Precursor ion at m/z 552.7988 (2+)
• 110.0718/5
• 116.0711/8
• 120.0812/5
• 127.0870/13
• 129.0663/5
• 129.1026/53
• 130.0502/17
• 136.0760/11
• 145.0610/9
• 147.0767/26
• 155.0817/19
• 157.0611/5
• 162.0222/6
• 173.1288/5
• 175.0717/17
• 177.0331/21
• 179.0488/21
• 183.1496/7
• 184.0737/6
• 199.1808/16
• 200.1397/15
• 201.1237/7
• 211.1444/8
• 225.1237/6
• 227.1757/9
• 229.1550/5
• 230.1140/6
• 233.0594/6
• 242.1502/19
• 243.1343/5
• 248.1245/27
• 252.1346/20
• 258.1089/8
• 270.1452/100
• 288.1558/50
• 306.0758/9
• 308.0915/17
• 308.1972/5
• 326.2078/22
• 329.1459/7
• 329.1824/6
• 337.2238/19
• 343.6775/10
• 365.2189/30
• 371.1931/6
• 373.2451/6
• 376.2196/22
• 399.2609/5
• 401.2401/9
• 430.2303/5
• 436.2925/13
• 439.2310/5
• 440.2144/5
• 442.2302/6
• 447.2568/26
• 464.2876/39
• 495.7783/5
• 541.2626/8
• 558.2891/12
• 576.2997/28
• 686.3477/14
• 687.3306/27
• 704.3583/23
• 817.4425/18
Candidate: SSLLQEAKTQ
Probability: 99%
Modifications: none
Theoretical neutral mass: 1103.5823 Da
Explained intensity: 57%
Cleavages seen: 8 of 9
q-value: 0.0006
From protein: Formimidoyltransferase-cyclodeaminase (Ftcd, Q91XD4)
Observed mass: 1103.583 Da
Assignments: b3-18 = 270.15, b3 = 288.16, y5 = 576.30, y2 = 248.12, y6-17 = 687.33, y4 = 447.26, y1 = 147.08, y6 = 704.36, y3 = 376.22, int(LQ) = 242.15, y7 = 817.44, y1-17 = 130.05, b2 = 175.07, int(LL-28) = 199.18, int(AK) = 200.14, y6-18 = 686.35, y5-18 = 558.29, y6-18(2+) = 343.68, int(LL) = 227.18, b4 = 401.24, int(QE) = 258.11, int(QEA) = 329.15, int(SL) = 201.12, int(EAK) = 329.18, int(LQEA) = 442.23, y2-18 = 230.11, a4 = 373.25, int(LQE) = 371.19, y1-18 = 129.07, y4-17 = 430.23, b2-18 = 157.06, int(SL-28) = 173.13

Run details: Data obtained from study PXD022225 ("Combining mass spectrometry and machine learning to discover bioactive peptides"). Sample from Mus musculus. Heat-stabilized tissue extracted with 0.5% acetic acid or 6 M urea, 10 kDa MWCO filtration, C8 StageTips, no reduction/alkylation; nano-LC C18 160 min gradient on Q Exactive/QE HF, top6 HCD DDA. The spectra come from peptides that were not subjected to protease digestion. Ion dissociation was performed by HCD.